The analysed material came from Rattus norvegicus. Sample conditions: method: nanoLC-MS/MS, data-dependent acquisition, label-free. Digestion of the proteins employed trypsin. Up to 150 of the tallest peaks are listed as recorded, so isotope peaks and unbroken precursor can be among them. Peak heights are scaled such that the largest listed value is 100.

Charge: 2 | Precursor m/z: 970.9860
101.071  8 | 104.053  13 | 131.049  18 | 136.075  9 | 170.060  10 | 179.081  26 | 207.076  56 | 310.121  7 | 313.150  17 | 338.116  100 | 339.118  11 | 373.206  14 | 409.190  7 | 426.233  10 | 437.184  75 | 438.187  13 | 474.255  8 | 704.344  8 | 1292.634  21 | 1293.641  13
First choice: [Carbamyl]-YMVLVPSQLYTETPEK (40%)
Measured neutral mass: 1939.957 Da
Peak identities: 338.116: b2, 437.184: b3, 207.076: b1, 179.081: a1, 1292.634: y11, 313.150: int. PSQ, 373.206: y3, 104.053: immonium M, 1293.641: y11 isotope, 438.187: b3 isotope, 339.118: b2 isotope, 426.233: int. PSQL, 136.075: immonium Y, 101.071: immonium Q, 704.344: y6, 474.255: y4, 310.121: a2, 409.190: a3